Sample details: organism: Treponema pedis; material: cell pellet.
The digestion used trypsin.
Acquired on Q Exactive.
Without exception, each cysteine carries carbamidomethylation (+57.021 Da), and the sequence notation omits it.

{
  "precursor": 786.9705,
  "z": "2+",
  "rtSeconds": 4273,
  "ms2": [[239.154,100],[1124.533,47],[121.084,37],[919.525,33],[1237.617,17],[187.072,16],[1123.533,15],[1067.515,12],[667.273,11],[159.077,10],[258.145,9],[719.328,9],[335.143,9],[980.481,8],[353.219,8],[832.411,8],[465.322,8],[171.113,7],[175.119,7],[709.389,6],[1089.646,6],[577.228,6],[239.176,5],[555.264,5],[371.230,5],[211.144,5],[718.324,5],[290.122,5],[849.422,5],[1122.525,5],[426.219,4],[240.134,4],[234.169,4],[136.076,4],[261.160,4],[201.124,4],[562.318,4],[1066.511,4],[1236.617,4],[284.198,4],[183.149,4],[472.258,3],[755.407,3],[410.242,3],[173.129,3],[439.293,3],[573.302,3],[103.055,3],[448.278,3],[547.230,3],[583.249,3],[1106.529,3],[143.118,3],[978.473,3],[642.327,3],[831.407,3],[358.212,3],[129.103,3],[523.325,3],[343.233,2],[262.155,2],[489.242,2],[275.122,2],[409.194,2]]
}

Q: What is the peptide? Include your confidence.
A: IGLSLGIPLFNTSIK
Probability correct: 99%
Lower-ranked matches: -

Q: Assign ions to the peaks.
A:
mz,ion
129.103,y1-H2O
143.118,a2
171.113,b2
284.198,b3
343.233,a4
353.219,b4-H2O
371.230,b4
448.278,y4
523.325,b6-H2O
562.318,y5
709.389,y6
919.525,y8

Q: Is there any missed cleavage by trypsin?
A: No, none.

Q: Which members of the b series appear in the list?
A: b2, b3 and b4.

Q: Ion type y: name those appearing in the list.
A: y4, y5, y6 and y8.

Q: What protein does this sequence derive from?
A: Lipoprotein (TPE_1550, S5ZUZ7, Treponema pedis), residues 57 to 71.